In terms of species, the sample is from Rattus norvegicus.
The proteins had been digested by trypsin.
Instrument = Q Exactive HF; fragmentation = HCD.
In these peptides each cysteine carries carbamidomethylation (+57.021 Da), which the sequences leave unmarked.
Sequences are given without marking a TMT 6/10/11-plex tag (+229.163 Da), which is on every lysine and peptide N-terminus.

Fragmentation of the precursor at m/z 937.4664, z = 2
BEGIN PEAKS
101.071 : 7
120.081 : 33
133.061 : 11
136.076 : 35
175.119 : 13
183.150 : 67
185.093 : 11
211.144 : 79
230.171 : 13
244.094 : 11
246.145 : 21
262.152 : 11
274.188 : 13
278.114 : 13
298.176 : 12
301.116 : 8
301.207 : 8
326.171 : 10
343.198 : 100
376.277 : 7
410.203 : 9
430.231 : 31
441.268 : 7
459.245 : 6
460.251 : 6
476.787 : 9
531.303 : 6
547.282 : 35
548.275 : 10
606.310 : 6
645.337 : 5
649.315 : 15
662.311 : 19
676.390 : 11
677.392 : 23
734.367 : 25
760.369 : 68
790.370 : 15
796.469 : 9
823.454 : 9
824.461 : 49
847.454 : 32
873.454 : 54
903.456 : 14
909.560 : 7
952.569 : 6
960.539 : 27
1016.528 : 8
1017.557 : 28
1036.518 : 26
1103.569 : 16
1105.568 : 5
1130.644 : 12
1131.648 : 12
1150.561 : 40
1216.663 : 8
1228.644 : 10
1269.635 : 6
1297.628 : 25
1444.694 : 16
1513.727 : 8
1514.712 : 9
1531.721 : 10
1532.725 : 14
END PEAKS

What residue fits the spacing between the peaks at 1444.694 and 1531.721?
Observed difference: 87.027. Matching residue: serine (S). Residue mass: 87.032.

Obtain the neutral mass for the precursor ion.
First m/z − 1.00728, then × 2: 1872.918 Da.

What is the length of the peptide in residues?
The peptide is 14 residues long.

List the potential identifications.
ATENDIYNFFSPLN 99%

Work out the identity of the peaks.
y3 at 343.198; int PL at 211.144; b5 at 760.369; int PL-CO at 183.150; b6 at 873.454; b8 at 1150.561; Imm-Y at 136.076; Imm-F at 120.081; y4 at 430.231; b7 at 1036.518; b9 at 1297.628; y2 at 246.145; b10 at 1444.694; b11 isotope at 1532.725; tag ion at 230.171; int YN at 278.114; int SPL at 298.176; int EN at 244.094; int SP at 185.093; y1 at 133.061; y3-NH3 at 326.171; b11 at 1531.721; b11-NH3 at 1514.712; b1 at 301.207; b11-H2O at 1513.727; a9 at 1269.635; b3 at 531.303; b4 at 645.337

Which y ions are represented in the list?
y1, y2, y3 and y4.

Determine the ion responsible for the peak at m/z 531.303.
Peak m/z 531.303 -> b3: the first 3 residues (ATE), charge 1+.

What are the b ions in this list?
b1, b3, b4, b5, b6, b7, b8, b9, b10 and b11.

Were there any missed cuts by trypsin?
No missed cleavages.